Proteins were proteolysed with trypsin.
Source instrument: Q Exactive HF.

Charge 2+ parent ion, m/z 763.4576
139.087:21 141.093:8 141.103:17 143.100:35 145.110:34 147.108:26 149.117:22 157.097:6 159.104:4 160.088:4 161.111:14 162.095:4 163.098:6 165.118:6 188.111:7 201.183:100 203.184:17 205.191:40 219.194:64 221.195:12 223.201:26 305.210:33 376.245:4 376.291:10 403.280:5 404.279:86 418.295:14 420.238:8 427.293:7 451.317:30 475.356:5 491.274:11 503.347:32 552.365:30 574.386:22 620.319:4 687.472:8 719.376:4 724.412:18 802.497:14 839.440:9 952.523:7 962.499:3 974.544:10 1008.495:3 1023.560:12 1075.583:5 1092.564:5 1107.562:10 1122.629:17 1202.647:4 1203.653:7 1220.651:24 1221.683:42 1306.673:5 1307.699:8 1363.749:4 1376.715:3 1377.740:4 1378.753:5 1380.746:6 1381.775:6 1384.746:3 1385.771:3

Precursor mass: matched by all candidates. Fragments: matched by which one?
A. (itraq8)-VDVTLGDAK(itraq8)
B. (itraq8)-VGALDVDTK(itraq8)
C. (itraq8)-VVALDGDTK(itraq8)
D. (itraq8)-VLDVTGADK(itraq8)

(itraq8)-VVALDGDTK(itraq8), labeled C.

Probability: 99%
Peak labels:
intact tag 305.21
b1 404.28
y1 451.32
a2 475.36
b2 503.35
y2 552.37
b3 574.39
b4 687.47
y4 724.41
b5 802.50
y5 839.44
y6 952.52
b7 974.54
y7 1023.56
b8 1075.58
y8 1122.63